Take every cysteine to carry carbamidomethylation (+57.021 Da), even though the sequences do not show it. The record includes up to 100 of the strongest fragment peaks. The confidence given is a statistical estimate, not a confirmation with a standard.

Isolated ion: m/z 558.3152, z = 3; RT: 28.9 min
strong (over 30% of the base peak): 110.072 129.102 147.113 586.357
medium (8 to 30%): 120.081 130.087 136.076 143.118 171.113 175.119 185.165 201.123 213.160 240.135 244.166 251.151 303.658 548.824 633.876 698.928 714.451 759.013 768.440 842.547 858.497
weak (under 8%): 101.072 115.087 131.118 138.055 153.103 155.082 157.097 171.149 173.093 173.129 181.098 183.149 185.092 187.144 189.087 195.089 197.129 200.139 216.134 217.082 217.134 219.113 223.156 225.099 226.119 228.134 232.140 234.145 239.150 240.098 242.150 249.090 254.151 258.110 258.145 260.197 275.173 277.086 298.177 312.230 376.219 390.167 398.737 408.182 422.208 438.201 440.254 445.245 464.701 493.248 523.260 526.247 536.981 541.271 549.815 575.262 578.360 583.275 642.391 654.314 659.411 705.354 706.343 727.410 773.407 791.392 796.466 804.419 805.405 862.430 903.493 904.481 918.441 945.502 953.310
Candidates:
  M[Oxidation]EIQEAIKKPLTQK [50%]
  M[Oxidation]EIQEAIKKPITQK [50%]
I/L variants: identical fragment masses.
Peaks accounted for for the first candidate: imm Q at 101.072 | y1-H2O at 129.102 | y1-NH3 at 130.087 | y1 at 147.113 | a2 at 249.090 | y2-NH3 at 258.145 | y2 at 275.173 | b2 at 277.086 | y3 at 376.219 | b3 at 390.167 | int PLTQ at 440.254 | prec-CH4SO+++ at 536.981 | y10++ at 578.360 | b5-CH4SO at 583.275 | y5 at 586.357 | y11-NH3++ at 633.876 | y11++ at 642.391 | b6-CH4SO at 654.314 | y12++ at 698.928 | y6 at 714.451 | y7 at 842.547

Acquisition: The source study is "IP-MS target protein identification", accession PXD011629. The sample: material: SDS-PAGE gel band of immunoprecipitate; treatment: immunoprecipitation with monoclonal antibody; extract: antibody pull-down, in-gel digest. The proteins were cleaved with trypsin. The fragments were produced by HCD.